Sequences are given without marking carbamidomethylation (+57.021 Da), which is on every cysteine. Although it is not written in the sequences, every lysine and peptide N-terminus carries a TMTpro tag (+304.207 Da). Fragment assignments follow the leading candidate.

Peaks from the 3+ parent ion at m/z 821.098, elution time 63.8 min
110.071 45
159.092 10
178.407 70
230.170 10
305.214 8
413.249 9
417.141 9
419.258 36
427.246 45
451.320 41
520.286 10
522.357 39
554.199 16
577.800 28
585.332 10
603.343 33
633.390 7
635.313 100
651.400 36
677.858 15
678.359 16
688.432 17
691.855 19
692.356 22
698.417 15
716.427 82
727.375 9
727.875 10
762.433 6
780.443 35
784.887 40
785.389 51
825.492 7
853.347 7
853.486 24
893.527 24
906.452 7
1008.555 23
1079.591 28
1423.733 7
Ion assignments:
y1 451.320
y2 522.357
y3 651.400
y4 780.443
y5 893.527
y6 1008.555
y7 1079.591
b1 419.258
b3 603.343
b4 716.427
b5 853.486
b5++ 427.246
b6++ 520.286
b7++ 577.800
b8++ 635.313
b9++ 691.855
b10++ 727.375
b11++ 784.887
y3-H2O 633.390
y4-H2O 762.433
b3-H2O 585.332
b4-H2O 698.417
a4 688.432
a5 825.492
internal WDD 417.141
internal HWDD 554.199
imm(H) 110.071
imm(W) 159.092
cleaved tag 305.214
b9++ isotope 692.356
b10++ isotope 727.875
b11++ isotope 785.389
Best candidate: NPSIHWDDIADLEEAK
Estimated probability: 0.99
Modified residues: only the fixed ones
Calculated monoisotopic mass: 2460.2782 Da
Bond coverage: 14 of 15
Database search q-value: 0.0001
Taxon: Homo sapiens
Stretches of unproven order: P2-S3

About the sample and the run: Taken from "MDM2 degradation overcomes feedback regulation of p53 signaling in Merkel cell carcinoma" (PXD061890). Derived from Homo sapiens. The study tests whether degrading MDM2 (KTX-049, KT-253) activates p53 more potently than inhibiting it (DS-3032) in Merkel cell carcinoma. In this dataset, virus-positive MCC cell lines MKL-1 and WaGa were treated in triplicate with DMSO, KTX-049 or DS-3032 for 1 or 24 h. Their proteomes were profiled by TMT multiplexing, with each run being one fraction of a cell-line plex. Enzyme: trypsin. Mass spectrometer: Orbitrap Fusion Lumos. Fragmentation method: HCD.